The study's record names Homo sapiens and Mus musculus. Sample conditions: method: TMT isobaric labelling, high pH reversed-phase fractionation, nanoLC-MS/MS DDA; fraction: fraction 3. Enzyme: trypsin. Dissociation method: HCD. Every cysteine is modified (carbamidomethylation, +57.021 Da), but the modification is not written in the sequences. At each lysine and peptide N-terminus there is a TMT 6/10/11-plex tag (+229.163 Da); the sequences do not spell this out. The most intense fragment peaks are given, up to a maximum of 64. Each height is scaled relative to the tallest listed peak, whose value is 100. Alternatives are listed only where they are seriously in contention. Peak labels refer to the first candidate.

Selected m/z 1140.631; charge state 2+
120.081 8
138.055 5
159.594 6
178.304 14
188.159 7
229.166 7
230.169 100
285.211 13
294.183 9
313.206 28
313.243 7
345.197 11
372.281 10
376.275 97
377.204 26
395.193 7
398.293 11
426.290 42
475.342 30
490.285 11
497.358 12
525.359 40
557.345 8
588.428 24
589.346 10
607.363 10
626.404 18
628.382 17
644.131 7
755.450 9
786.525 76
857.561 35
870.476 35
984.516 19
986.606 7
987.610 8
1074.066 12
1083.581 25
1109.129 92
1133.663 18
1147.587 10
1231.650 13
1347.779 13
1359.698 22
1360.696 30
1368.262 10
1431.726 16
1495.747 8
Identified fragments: 230.169 -> cleaved tag; 376.275 -> y1; 786.525 -> y5; 426.290 -> b2-CH4SO; 525.359 -> b3-CH4SO; 857.561 -> y6; 870.476 -> b6-CH4SO; 1360.696 -> b10-CH4SO M+1; 475.342 -> y2; 377.204 -> b1; 1083.581 -> b8-CH4SO; 588.428 -> y3; 1359.698 -> b10-CH4SO; 984.516 -> b7-CH4SO; 1133.663 -> y8; 626.404 -> b4-CH4SO; 490.285 -> b2; 1147.587 -> b8; 755.450 -> b5-CH4SO; 120.081 -> F immonium; 987.610 -> y7 M+1; 986.606 -> y7
Best match: M[+15.9949]LVTEDNVFEAPTLVK
Assignment confidence: 70%
Other candidates: M[+15.9949]LVTEDNVFEAPTIVK [30%]
Observed mass: 2279.247 Da